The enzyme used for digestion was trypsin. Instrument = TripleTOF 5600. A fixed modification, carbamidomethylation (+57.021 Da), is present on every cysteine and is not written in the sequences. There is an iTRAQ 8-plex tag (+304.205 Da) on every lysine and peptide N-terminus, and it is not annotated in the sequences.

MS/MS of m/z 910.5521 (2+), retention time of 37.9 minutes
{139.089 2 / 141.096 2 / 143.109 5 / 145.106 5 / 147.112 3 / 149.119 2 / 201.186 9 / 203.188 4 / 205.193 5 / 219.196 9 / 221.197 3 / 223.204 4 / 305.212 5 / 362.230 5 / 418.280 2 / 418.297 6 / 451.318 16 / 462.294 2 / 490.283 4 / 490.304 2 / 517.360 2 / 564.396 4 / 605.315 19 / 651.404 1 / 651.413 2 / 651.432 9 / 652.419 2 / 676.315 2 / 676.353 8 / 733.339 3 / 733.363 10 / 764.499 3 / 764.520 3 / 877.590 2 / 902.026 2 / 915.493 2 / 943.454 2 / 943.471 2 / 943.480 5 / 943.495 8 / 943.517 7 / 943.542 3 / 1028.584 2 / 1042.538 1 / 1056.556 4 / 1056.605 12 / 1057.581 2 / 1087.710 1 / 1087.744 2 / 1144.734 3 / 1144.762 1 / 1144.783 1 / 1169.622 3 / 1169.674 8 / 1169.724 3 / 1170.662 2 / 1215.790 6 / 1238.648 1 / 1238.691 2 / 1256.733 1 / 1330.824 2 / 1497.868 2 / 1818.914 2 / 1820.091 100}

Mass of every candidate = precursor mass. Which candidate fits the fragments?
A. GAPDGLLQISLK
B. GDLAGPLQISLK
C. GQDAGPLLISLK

C

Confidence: very high
Peak assignments: [(451.32, "y1"), (564.40, "y2"), (651.43, "y3"), (764.52, "y4"), (877.59, "y5"), (1087.74, "y7"), (1144.76, "y8"), (1215.79, "y9"), (1330.82, "y10"), (362.23, "b1"), (490.28, "b2"), (605.32, "b3"), (676.35, "b4"), (943.52, "b7"), (1056.61, "b8"), (1169.67, "b9"), (1256.73, "b10"), (1238.69, "b10-H2O"), (462.29, "a2"), (305.21, "intact tag")]